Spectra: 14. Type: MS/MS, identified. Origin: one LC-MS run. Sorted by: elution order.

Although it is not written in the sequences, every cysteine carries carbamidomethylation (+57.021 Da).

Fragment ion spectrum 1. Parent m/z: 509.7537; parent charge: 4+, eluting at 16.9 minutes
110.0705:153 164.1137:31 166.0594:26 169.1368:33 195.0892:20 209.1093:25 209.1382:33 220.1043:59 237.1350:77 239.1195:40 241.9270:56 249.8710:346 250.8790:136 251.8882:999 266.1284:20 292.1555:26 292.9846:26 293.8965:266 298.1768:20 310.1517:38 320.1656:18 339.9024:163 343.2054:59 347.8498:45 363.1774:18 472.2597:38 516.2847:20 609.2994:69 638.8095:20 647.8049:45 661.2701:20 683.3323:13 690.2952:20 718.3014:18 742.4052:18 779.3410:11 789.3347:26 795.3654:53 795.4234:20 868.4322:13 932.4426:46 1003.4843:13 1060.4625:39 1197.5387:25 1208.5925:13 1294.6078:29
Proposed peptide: VHPVTHAPHGAHGEHEAPR - near certain
Mass error: -1.4 ppm
Backbone bonds with an ion: 11 of 18
Residues whose order the peaks leave open: V1-H2, P3-H6, G13-E14, A17-R19
Peak annotations:
  343.2054 y(3)
  472.2597 y(4)
  609.2994 y(5)
  795.3654 y(7)
  932.4426 y(8)
  1003.4843 y(9)
  1060.4625 y(10)
  1197.5387 y(11)
  1294.6078 y(12)
  647.8049 y(12)^2+
  683.3323 y(13)^2+
  237.1350 b(2)
  742.4052 b(7)
  638.8095 y(12)-H2O^2+
  516.2847 b(5)-H2O
  209.1382 a(2)
  266.1284 int HGA
  298.1768 int PVT
  310.1517 int THA
  363.1774 int APHG
  110.0705 imm(H)

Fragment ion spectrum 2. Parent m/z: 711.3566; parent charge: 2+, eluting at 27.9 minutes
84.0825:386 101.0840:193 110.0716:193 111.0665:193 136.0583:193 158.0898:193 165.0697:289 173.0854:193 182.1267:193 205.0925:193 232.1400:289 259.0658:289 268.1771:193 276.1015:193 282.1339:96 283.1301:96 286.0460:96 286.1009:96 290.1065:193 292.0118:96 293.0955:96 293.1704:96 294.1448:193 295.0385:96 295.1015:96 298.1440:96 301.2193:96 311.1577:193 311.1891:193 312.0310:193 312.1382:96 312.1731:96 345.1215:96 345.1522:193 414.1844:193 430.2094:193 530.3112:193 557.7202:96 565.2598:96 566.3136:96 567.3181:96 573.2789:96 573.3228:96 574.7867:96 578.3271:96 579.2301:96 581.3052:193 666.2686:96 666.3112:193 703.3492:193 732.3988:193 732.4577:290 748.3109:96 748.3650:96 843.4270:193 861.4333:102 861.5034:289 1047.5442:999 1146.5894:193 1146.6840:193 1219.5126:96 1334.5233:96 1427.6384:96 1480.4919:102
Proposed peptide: M(+15.99)QVSVETTQGLGR - near certain
Mass error: +0.4 ppm
Backbone bonds with an ion: 6 of 12
Residues whose order the peaks leave open: M1-Q2, S4-V5, Q9-L11, G12-R13
Peak annotations:
  232.1400 y(2)
  530.3112 y(5)
  732.3988 y(7)
  861.4333 y(8)
  1047.5442 y(10)
  276.1015 b(2)
  158.0898 y(1)-NH3
  843.4270 y(8)-H2O

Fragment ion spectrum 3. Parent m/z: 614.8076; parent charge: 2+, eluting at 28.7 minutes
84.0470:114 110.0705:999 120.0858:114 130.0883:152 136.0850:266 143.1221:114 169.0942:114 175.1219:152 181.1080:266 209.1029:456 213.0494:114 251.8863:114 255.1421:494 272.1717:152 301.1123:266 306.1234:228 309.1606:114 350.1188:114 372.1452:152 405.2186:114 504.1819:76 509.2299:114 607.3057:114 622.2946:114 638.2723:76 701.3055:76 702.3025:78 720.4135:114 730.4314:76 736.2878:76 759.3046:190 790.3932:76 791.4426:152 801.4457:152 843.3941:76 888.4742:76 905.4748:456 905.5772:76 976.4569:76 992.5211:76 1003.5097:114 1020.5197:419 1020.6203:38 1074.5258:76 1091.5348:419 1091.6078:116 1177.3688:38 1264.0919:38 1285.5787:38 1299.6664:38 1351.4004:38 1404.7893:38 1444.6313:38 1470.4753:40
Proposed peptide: HADNALTFSPR - near certain
Mass error: +0.8 ppm
Backbone bonds with an ion: 8 of 10
Residues whose order the peaks leave open: T7-S9
Peak annotations:
  175.1219 y(1)
  272.1717 y(2)
  607.3057 y(5)
  720.4135 y(6)
  791.4426 y(7)
  905.4748 y(8)
  1020.5197 y(9)
  1091.5348 y(10)
  209.1029 b(2)
  509.2299 b(5)
  622.2946 b(6)
  255.1421 y(2)-NH3
  888.4742 y(8)-NH3
  1003.5097 y(9)-NH3
  1074.5258 y(10)-NH3
  306.1234 b(3)-H2O
  181.1080 a(2)
  301.1123 int ADN
  372.1452 int ADNA
  110.0705 imm(H)

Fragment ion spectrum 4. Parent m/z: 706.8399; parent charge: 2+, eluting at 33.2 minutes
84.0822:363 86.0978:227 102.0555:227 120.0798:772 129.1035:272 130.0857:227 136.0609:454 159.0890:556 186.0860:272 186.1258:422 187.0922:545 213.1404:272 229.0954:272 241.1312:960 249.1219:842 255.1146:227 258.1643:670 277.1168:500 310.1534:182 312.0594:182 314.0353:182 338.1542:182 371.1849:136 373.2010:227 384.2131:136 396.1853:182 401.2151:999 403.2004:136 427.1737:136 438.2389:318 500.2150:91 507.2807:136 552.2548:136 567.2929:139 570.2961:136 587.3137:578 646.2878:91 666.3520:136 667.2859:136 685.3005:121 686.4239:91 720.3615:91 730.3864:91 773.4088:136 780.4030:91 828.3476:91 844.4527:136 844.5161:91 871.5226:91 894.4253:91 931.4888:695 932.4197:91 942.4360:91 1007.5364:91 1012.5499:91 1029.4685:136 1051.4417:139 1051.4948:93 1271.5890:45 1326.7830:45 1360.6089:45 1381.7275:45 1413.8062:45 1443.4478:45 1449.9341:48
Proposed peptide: FEELNNVEYQK - near certain
Mass error: +2.3 ppm
Backbone bonds with an ion: 7 of 10
Residues whose order the peaks leave open: F1-E2, Y9-K11
Peak annotations:
  438.2389 y(3)
  567.2929 y(4)
  666.3520 y(5)
  780.4030 y(6)
  894.4253 y(7)
  1007.5364 y(8)
  277.1168 b(2)
  129.1035 y(1)-H2O
  130.0857 y(1)-NH3
  249.1219 a(2)
  84.0822 imm(K-NH3)
  86.0978 imm(L/I)
  102.0555 imm(E)
  120.0798 imm(F)

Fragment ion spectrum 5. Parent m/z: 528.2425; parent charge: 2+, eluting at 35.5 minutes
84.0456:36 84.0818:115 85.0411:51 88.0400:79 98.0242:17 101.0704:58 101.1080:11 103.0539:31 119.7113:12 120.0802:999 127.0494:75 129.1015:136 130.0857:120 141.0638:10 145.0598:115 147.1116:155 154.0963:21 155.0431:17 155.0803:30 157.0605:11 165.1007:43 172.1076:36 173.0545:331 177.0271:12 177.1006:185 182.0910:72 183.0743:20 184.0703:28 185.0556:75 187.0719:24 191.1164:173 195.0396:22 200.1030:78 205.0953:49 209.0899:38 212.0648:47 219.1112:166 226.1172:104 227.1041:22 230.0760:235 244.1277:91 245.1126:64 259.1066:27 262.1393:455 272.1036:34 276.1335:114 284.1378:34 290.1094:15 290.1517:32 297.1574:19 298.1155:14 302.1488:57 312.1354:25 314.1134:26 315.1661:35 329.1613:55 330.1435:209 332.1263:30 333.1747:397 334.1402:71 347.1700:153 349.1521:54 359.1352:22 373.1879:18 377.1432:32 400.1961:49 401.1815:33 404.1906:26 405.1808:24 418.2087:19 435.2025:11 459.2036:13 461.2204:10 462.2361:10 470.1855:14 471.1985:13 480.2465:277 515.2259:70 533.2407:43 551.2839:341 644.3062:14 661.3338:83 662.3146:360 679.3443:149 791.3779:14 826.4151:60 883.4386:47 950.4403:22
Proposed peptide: DGGFQAFADK - near certain
Mass error: -1.4 ppm
Backbone bonds with an ion: 8 of 9
Residues whose order the peaks leave open: D1-G2
Peak annotations:
  147.1116 y(1)
  262.1393 y(2)
  333.1747 y(3)
  480.2465 y(4)
  551.2839 y(5)
  679.3443 y(6)
  826.4151 y(7)
  883.4386 y(8)
  173.0545 b(2)
  230.0760 b(3)
  377.1432 b(4)
  129.1015 y(1)-H2O
  130.0857 y(1)-NH3
  244.1277 y(2)-H2O
  245.1126 y(2)-NH3
  315.1661 y(3)-H2O
  462.2361 y(4)-H2O
  661.3338 y(6)-H2O
  662.3146 y(6)-NH3
  155.0431 b(2)-H2O
  212.0648 b(3)-H2O
  359.1352 b(4)-H2O
  88.0400 a(1)
  145.0598 a(2)
  349.1521 a(4)
  172.1076 int QA-CO
  177.1006 int GF-CO
  187.0719 int AD
  191.1164 int AF-CO
  200.1030 int QA
  205.0953 int GF
  219.1112 int AF
  276.1335 int FQ
  290.1517 int AFA
  334.1402 int FAD
  347.1700 int FQA
  404.1906 int GFQA
  405.1808 int AFAD
  418.2087 int QAFA
  84.0456 imm(Q-NH3)
  84.0818 imm(K-NH3)
  101.0704 imm(Q)
  101.1080 imm(K)
  120.0802 imm(F)

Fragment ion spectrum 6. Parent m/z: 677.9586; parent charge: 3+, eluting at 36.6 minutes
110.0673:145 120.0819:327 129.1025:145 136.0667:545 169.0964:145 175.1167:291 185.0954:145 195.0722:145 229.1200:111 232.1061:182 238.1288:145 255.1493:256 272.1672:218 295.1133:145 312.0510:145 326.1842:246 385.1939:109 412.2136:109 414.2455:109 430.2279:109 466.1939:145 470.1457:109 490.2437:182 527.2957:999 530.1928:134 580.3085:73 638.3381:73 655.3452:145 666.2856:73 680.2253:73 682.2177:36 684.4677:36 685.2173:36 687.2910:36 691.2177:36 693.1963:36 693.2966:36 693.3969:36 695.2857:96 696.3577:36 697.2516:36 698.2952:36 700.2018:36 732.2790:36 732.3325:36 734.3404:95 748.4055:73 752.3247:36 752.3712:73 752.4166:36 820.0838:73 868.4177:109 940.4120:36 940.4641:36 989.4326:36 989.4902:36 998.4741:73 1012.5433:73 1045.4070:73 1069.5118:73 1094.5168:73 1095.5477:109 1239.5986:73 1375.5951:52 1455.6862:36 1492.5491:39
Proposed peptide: DTM(+15.99)FAFSM(+15.99)EGNNQPSAPR - very likely
Mass error: +3.8 ppm
Backbone bonds with an ion: 8 of 17
Residues whose order the peaks leave open: D1-M8, G10-N11, S15-A16
Peak annotations:
  175.1167 y(1)
  272.1672 y(2)
  430.2279 y(4)
  527.2957 y(5)
  655.3452 y(6)
  385.1939 y(7)^2+
  940.4641 y(9)
  1069.5118 y(10)
  255.1493 y(2)-NH3
  326.1842 y(3)-NH3
  412.2136 y(4)-H2O
  638.3381 y(6)-NH3
  752.3712 y(7)-NH3
  752.3247 y(14)-H2O^2+
  120.0819 imm(F)

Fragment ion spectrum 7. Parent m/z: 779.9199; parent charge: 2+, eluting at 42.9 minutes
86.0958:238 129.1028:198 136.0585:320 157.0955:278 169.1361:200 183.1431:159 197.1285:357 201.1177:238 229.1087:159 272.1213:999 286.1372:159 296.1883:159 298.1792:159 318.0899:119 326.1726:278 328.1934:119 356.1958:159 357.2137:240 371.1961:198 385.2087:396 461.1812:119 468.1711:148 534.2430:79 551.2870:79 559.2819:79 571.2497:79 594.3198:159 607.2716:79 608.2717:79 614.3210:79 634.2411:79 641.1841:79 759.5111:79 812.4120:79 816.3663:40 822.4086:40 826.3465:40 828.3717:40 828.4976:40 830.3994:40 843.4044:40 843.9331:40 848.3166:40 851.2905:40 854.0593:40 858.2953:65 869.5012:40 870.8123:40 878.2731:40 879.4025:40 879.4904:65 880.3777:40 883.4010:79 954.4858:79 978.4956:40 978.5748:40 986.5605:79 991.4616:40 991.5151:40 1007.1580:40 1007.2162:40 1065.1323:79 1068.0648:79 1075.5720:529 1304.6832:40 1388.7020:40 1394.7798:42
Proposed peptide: GVDLVPVVADSTSTAK - very likely
Mass error: +0.2 ppm
Backbone bonds with an ion: 6 of 15
Residues whose order the peaks leave open: G1-V2, V7-D10, S11-K16
Peak annotations:
  594.3198 y(6)
  978.4956 y(10)
  1075.5720 y(11)
  157.0955 b(2)
  272.1213 b(3)
  385.2087 b(4)
  201.1177 y(2)-NH3
  129.1028 a(2)
  357.2137 a(4)
  286.1372 int VAD
  86.0958 imm(L/I)

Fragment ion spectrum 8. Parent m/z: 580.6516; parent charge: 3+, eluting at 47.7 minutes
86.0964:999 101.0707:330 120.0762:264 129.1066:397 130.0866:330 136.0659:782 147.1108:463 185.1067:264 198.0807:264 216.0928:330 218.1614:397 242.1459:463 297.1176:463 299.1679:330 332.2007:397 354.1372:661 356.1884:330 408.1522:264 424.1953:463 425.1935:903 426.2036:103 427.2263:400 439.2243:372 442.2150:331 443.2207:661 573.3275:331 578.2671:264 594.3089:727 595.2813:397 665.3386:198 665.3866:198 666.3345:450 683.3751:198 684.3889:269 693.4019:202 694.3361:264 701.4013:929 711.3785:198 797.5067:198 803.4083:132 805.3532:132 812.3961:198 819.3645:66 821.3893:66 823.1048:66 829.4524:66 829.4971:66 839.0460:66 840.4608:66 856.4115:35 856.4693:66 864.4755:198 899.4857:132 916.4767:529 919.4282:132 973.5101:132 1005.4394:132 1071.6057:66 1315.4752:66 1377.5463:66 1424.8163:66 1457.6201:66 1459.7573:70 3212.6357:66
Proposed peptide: QANGALGVLSQQLQNAK - near certain
Mass error: +0.2 ppm
Backbone bonds with an ion: 8 of 16
Residues whose order the peaks leave open: Q1-A5, L6-V8, L13-Q14, N15-A16
Peak annotations:
  147.1108 y(1)
  332.2007 y(3)
  573.3275 y(5)
  701.4013 y(6)
  829.4524 y(7)
  916.4767 y(8)
  442.2150 b(5)
  711.3785 b(8)
  130.0866 y(1)-NH3
  443.2207 y(4)-NH3
  684.3889 y(6)-NH3
  812.3961 y(7)-NH3
  899.4857 y(8)-NH3
  297.1176 b(3)-NH3
  354.1372 b(4)-NH3
  424.1953 b(5)-H2O
  425.1935 b(5)-NH3
  594.3089 b(7)-H2O
  595.2813 b(7)-NH3
  694.3361 b(8)-NH3
  101.0707 a(1)
  683.3751 a(8)
  242.1459 int QL
  299.1679 int GALG
  356.1884 int LQN
  427.2263 int LQNA
  86.0964 imm(L/I)
  426.2036 b(5)-NH3 isotope

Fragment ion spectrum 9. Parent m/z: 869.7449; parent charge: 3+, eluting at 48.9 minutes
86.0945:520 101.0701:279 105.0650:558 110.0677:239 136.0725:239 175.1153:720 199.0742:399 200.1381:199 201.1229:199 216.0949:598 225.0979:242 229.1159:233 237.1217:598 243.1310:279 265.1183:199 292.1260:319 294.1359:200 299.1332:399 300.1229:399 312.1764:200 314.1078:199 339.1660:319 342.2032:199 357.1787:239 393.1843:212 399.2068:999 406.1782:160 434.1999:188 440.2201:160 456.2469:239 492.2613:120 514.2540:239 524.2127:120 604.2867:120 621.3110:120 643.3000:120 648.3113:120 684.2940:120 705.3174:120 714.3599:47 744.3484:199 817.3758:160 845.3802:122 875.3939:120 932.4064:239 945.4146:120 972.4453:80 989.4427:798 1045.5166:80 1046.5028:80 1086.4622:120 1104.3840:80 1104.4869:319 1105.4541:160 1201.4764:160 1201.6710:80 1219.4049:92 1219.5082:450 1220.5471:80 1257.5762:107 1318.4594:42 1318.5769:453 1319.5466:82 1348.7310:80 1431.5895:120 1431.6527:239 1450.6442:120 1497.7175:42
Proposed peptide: SQTYQNIEVILVDDGSTTEDSHR - near certain
Mass error: +1.2 ppm
Backbone bonds with an ion: 14 of 22
Residues whose order the peaks leave open: S1-Q2, T3-I10
Peak annotations:
  175.1153 y(1)
  312.1764 y(2)
  399.2068 y(3)
  514.2540 y(4)
  643.3000 y(5)
  744.3484 y(6)
  845.3802 y(7)
  932.4064 y(8)
  989.4427 y(9)
  1104.4869 y(10)
  1219.5082 y(11)
  1318.5769 y(12)
  1431.6527 y(13)
  216.0949 b(2)
  972.4453 y(9)-NH3
  1086.4622 y(10)-H2O
  1201.4764 y(11)-H2O
  199.0742 b(2)-NH3
  299.1332 b(3)-H2O
  300.1229 b(3)-NH3
  705.3174 b(6)-NH3
  817.3758 b(7)-H2O
  1045.5166 b(9)-H2O
  1046.5028 b(9)-NH3
  225.0979 int SH
  265.1183 int TY
  339.1660 int NIE-H2O
  342.2032 int IEV
  357.1787 int NIE
  393.1843 int QTY
  406.1782 int YQN
  456.2469 int NIEV
  86.0945 imm(L/I)
  101.0701 imm(Q)

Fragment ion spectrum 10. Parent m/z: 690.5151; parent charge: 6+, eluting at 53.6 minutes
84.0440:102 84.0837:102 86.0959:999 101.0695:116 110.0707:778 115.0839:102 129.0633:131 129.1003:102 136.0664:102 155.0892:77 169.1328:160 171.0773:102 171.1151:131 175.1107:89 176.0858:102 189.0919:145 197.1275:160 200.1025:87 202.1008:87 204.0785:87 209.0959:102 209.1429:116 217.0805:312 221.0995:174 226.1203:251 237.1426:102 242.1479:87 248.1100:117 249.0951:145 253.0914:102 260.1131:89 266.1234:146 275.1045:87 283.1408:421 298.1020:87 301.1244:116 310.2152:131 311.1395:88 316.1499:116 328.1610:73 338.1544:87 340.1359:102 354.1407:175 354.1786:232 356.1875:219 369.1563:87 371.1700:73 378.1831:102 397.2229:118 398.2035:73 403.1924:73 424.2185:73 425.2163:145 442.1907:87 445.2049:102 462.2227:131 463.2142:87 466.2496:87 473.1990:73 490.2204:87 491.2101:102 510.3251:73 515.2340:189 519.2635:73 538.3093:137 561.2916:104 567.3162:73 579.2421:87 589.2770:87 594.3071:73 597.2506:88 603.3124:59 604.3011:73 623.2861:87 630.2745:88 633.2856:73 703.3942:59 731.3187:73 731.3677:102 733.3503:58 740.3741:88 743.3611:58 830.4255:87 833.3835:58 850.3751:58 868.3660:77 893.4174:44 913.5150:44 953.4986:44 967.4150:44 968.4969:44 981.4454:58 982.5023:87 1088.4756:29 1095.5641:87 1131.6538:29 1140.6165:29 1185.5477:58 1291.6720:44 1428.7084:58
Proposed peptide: TDVPQGAAILGAISGAHHVHQMAEHYGVPVILHTDHCAK - very likely
Mass error: +1.1 ppm
Backbone bonds with an ion: 11 of 38
Residues whose order the peaks leave open: T1-D2, P4-A8, I9-M22, A23-P29, V30-I31, C37-K39
Peak annotations:
  378.1831 y(3)
  515.2340 y(4)
  630.2745 y(5)
  731.3187 y(6)
  868.3660 y(7)
  981.4454 y(8)
  217.0805 b(2)
  316.1499 b(3)
  740.3741 b(8)
  731.3677 b(22)^3+
  982.5023 b(29)^3+
  129.1003 y(1)-H2O
  850.3751 y(7)-H2O
  1428.7084 y(13)-H2O
  189.0919 a(2)
  200.1025 int GAA
  242.1479 int LGA
  266.1234 int GAH
  283.1408 int PQG
  310.2152 int PVI
  328.1610 int QGAA
  354.1407 int HTD
  354.1786 int PQGA
  425.2163 int PQGAA
  84.0440 imm(E-H2O)
  86.0959 imm(L/I)
  101.0695 imm(Q)
  110.0707 imm(H)

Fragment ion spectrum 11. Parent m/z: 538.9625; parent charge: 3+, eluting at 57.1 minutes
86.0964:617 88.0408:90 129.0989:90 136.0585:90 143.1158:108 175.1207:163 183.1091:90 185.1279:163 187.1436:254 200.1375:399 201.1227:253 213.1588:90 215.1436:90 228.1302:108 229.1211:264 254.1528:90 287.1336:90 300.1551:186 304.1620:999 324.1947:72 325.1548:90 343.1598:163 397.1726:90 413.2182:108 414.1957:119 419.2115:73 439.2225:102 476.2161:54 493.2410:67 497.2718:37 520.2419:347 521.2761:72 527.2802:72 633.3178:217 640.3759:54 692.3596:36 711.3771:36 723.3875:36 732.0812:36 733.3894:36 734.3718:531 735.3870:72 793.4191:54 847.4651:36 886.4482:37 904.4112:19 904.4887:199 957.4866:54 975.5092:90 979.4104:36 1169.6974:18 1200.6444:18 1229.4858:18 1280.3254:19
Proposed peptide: NIDLALAGITITDER - near certain
Mass error: +2.0 ppm
Backbone bonds with an ion: 11 of 14
Residues whose order the peaks leave open: N1-I2, L4-A5, T12-D13
Peak annotations:
  175.1207 y(1)
  304.1620 y(2)
  520.2419 y(4)
  633.3178 y(5)
  734.3718 y(6)
  847.4651 y(7)
  904.4887 y(8)
  975.5092 y(9)
  228.1302 b(2)
  343.1598 b(3)
  527.2802 b(5)
  640.3759 b(6)
  711.3771 b(7)
  287.1336 y(2)-NH3
  886.4482 y(8)-H2O
  957.4866 y(9)-H2O
  325.1548 b(3)-H2O
  439.2225 b(4)-NH3
  200.1375 a(2)
  185.1279 int LA
  187.1436 int IT-CO
  201.1227 int ID-CO
  215.1436 int IT
  229.1211 int ID
  300.1551 int DLA
  86.0964 imm(L/I)
  88.0408 imm(D)
  735.3870 y(6) isotope

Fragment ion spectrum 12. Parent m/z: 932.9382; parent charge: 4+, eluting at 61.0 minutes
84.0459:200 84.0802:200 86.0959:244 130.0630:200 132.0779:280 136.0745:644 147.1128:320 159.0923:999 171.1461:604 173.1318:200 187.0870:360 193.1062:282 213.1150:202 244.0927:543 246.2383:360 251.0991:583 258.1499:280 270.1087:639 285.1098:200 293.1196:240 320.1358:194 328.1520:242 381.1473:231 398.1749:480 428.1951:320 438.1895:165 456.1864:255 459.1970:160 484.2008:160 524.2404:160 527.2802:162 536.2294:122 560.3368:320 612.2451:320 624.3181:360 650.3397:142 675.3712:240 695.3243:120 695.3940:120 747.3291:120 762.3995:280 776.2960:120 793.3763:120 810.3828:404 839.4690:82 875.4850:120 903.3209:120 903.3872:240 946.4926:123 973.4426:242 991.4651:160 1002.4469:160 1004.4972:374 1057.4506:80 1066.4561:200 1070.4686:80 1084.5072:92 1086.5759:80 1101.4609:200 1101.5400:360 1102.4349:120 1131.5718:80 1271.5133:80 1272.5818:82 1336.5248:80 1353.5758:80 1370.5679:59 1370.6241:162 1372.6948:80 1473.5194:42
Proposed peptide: VVSSNHADYQPGDWVLGYSGWQDYELSDGSGLVK - very likely
Mass error: +4.6 ppm
Backbone bonds with an ion: 12 of 33
Residues whose order the peaks leave open: V1-H6, P11-D13, W14-Y24, G29-V33
Peak annotations:
  147.1128 y(1)
  560.3368 y(6)
  675.3712 y(7)
  762.3995 y(8)
  875.4850 y(9)
  1004.4972 y(10)
  624.3181 b(6)
  695.3243 b(7)
  810.3828 b(8)
  973.4426 b(9)
  1101.4609 b(10)
  1370.6241 b(13)
  793.3763 b(8)-NH3
  1084.5072 b(10)-NH3
  1353.5758 b(13)-NH3
  1272.5818 b(23)-H2O^2+
  171.1461 a(2)
  258.1499 int SGL
  270.1087 int PGD
  456.1864 int PGDW
  459.1970 int SGWQ
  84.0459 imm(E-H2O)
  84.0802 imm(K-NH3)
  86.0959 imm(L/I)
  136.0745 imm(Y)
  159.0923 imm(W)

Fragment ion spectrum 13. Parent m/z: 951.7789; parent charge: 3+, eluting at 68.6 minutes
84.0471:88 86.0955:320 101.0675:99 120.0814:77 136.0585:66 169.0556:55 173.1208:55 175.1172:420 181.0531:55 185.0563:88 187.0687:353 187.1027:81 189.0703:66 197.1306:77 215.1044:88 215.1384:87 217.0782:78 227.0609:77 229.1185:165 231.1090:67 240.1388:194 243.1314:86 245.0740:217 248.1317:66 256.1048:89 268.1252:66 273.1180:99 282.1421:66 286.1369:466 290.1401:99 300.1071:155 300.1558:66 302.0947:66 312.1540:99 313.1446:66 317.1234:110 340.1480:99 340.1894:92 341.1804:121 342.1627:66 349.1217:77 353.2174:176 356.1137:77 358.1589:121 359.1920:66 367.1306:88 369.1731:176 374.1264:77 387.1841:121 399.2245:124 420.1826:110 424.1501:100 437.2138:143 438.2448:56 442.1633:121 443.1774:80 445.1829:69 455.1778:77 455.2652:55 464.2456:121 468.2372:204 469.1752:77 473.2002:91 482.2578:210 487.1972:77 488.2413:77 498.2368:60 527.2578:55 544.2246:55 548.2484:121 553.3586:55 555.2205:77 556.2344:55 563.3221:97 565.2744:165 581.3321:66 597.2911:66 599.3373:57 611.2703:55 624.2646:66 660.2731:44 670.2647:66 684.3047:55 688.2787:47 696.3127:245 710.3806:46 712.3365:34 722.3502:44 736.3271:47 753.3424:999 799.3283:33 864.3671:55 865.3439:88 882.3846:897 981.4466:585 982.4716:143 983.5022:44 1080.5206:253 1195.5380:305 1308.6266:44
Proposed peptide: EGVITVEDGTGLEDELDVVEGMQFDR picked at isotope +1 - very likely
Backbone bonds with an ion: 15 of 25
Residues whose order the peaks leave open: E1-G2, T5-V6, E7-E15
Peak annotations:
  175.1172 y(1)
  290.1401 y(2)
  437.2138 y(3)
  565.2744 y(4)
  696.3127 y(5)
  753.3424 y(6)
  882.3846 y(7)
  981.4466 y(8)
  1080.5206 y(9)
  1195.5380 y(10)
  1308.6266 y(11)
  187.0687 b(2)
  286.1369 b(3)
  399.2245 b(4)
  599.3373 b(6)
  273.1180 y(2)-NH3
  420.1826 y(3)-NH3
  548.2484 y(4)-NH3
  340.1480 y(5)-NH3^2+
  864.3671 y(7)-H2O
  865.3439 y(7)-NH3
  169.0556 b(2)-H2O
  268.1252 b(3)-H2O
  482.2578 b(5)-H2O
  581.3321 b(6)-H2O
  710.3806 b(7)-H2O
  189.0703 int GM
  197.1306 int IT-H2O
  215.1044 int DV
  215.1384 int IT
  217.0782 int ED-CO
  229.1185 int VE
  243.1314 int LE
  245.0740 int ED
  282.1421 int GLE-H2O
  300.1558 int GLE
  302.0947 int EDG
  317.1234 int GMQ
  358.1589 int LED
  487.1972 int LEDE
  84.0471 imm(E-H2O)
  86.0955 imm(L/I)
  120.0814 imm(F)

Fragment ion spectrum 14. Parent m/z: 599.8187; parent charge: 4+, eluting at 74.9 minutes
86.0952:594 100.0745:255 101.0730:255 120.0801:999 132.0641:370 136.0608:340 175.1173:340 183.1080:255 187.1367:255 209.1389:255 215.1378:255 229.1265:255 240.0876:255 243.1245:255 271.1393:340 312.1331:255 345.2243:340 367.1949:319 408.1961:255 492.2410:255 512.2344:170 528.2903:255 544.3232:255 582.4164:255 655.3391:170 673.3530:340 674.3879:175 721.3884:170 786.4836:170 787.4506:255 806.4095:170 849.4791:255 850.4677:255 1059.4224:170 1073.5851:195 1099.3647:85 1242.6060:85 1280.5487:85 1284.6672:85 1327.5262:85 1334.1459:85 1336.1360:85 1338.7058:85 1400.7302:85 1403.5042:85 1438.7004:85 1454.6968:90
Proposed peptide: NGVHTVLAGFVEVGETLEQAVAR - very likely
Mass error: -1.6 ppm
Backbone bonds with an ion: 10 of 22
Residues whose order the peaks leave open: N1-V3, T5-L7, A8-G9, V11-V13, G14-L17, Q19-A20, V21-A22
Peak annotations:
  175.1173 y(1)
  345.2243 y(3)
  544.3232 y(5)
  673.3530 y(6)
  1073.5851 y(10)
  1400.7302 y(13)
  271.1393 b(3)
  408.1961 b(4)
  721.3884 b(7)
  849.4791 b(9)
  229.1265 y(2)-NH3
  655.3391 y(6)-H2O
  528.2903 y(10)-H2O^2+
  1284.6672 y(12)-NH3
  215.1378 int TL
  86.0952 imm(L/I)
  101.0730 imm(Q)
  120.0801 imm(F)

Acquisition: Peptides were produced with trypsin as the protease.